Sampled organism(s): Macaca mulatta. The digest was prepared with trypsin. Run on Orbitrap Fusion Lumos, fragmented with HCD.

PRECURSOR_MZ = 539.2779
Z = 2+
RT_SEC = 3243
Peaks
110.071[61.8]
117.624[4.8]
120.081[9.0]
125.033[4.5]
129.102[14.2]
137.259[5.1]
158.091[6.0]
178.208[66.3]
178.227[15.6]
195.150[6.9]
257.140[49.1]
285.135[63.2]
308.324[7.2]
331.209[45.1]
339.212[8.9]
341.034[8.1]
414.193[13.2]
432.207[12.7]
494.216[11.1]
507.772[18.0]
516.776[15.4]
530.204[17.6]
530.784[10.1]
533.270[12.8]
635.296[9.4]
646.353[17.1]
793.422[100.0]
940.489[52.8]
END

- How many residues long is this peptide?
  9 residues long.

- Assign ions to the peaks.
  331.21: y3
533.27: y5
646.35: y6
793.42: y7
940.49: y8
285.14: b2
432.21: b3
158.09: y1-NH3
414.19: b3-H2O
257.14: a2
110.07: imm. H
120.08: imm. F

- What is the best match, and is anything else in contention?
  HFFISDGVR, confident, 99%

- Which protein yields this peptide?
  Complement C3 (C3, H9EXI6), residues 918 to 926; it is shared, with other genes numbering 1.

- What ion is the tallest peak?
  The peak at m/z 793.422 is assigned to y7, which represents the last 7 residues (FISDGVR), charge 1+.

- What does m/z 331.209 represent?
  m/z 331.209 is labelled y3, which refers to the last 3 residues (GVR), charge 1+.